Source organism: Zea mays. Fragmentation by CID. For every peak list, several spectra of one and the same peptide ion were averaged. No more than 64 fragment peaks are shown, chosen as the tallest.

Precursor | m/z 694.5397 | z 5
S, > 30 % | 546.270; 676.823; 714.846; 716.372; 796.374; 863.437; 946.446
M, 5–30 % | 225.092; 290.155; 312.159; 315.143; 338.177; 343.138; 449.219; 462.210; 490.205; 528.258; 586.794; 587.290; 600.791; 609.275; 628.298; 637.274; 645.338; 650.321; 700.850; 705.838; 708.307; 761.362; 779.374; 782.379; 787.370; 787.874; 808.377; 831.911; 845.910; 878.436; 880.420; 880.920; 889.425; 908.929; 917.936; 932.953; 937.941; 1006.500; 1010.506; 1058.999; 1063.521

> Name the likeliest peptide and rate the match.
HSLPGWTVQGHVEYVSGGPQPGGMFFAVPHGVH
Assignment confidence: 0.99

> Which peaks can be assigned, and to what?
y5 = 546.270 | y13(2+) = 676.823 | b13(2+) = 714.846 | b14(2+) = 796.374 | b18(2+) = 946.446 | y7 = 716.372 | y8 = 863.437 | b15(2+) = 845.910 | y6 = 645.338 | b3 = 338.177 | b12(2+) = 650.321 | y9 = 1010.506 | internal PGGMFF = 637.274 | internal PGGMF = 490.205 | b11(2+) = 600.791 | b7 = 779.374 | y4 = 449.219 | internal PGGM = 343.138 | y3 = 312.159 | b16(2+) = 889.425 | b17-H2O(2+) = 908.929 | b18-NH3(2+) = 937.941 | b16-NH3(2+) = 880.920 | b20(2+) = 1058.999 | b2 = 225.092 | b17(2+) = 917.936 | b14-H2O(2+) isotope = 787.874 | b7-H2O = 761.362 | y12(2+) = 628.298 | b13-H2O(2+) = 705.838 | b14-H2O(2+) = 787.370 | b8 = 878.436 | b16-H2O(2+) = 880.420 | b9 = 1006.500 | b10 = 1063.521

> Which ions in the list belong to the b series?
b2, b3, b7, b8, b9, b10, b11, b12, b13, b14, b15, b16, b17, b18 and b20.

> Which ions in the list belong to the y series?
y3, y4, y5, y6, y7, y8, y9, y12 and y13.